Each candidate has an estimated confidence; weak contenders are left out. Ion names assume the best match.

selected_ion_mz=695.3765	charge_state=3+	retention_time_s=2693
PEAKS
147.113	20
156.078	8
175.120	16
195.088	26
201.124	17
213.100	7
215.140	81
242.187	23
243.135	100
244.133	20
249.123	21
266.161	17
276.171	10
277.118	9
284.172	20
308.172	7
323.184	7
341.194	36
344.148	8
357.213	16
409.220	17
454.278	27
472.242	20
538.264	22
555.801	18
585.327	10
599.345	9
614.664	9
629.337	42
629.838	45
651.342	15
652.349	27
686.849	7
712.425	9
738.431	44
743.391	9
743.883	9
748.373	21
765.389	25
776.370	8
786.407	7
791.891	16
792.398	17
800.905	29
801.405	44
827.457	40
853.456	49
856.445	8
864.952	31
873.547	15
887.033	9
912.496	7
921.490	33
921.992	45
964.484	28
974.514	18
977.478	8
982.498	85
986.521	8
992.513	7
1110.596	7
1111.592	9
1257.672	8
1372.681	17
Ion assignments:
* 147.11 = y1 +K
* 284.17 = y2 +H
* 341.19 = y3 +G
* 454.28 = y4 +L
* 738.43 = y7 +GNI
* 853.46 = y8 +D
* 982.50 = y9 +E
* 1110.60 = y10 +K
* 555.80 = y10++
* 1257.67 = y11 +F
* 629.34 = y11++
* 1372.68 = y12 +D
* 686.85 = y12++
* 743.39 = y13++ +I
* 864.95 = y15++ +K[Carboxymethyl]G
* 921.49 = y16++ +L
* 614.66 = y16+++
* 243.14 = b2 +IE
* 599.35 = b5 +LK[Carboxymethyl]G
* 712.43 = b6 +I
* 827.46 = b7 +D
* 974.51 = b8 +F
* 266.16 = y2-H2O
* 323.18 = y3-H2O
* 964.48 = y9-H2O
* 856.45 = y15-NH3++
* 912.50 = y16-H2O++
* 215.14 = a2
* 195.09 = internal-GH
* 276.17 = internal-FK
* 308.17 = internal-LGH
* 357.21 = internal-LK[Carboxymethyl]G
* 472.24 = internal-K[Carboxymethyl]GID
* 629.84 = y11++ iso1
* 921.99 = y16++ iso1
* 1111.59 = y10 iso1
Suggested sequence: IELK[Carboxymethyl]GIDFKEDGNILGHK
Reliability: about even, 55%
Not ruled out: another sequence or form (about even, 45%)
Observed mass: 2083.108 Da

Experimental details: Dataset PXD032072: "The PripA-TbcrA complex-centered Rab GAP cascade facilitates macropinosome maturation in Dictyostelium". Sample organism: Dictyostelium discoideum. Enzymatic digestion was performed using trypsin. These are HCD spectra acquired on Q Exactive.